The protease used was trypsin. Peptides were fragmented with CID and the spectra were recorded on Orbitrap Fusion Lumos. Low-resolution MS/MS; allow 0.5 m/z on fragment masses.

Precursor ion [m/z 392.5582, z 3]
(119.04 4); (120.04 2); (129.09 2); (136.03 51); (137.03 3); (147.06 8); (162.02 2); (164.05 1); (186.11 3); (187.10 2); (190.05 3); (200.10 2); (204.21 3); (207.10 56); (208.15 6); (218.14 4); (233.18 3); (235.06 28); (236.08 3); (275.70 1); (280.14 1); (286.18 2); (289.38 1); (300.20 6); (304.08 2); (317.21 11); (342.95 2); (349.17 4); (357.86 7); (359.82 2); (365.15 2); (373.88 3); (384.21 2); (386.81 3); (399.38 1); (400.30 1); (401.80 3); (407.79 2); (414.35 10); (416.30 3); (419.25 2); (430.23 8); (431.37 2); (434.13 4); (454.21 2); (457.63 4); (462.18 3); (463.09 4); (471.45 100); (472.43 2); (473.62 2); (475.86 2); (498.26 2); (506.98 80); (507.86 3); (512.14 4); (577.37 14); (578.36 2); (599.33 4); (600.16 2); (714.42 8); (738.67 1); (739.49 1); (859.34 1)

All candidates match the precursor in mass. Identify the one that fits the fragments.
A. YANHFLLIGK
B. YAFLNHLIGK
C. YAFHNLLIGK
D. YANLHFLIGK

D

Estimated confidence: very high, 99%
Marked peaks: 136.03 imm(Y); 147.06 y1; 186.11 y2-18; 204.21 y2; 207.10 a2; 235.06 b2; 317.21 y3; 349.17 b3; 357.86 y6^2; 373.88 b6^2; 414.35 y7^2; 462.18 b4; 471.45 y8^2; 506.98 y9^2; 577.37 y5; 578.36 y5 M+1; 599.33 b5; 600.16 b5 M+1; 714.42 y6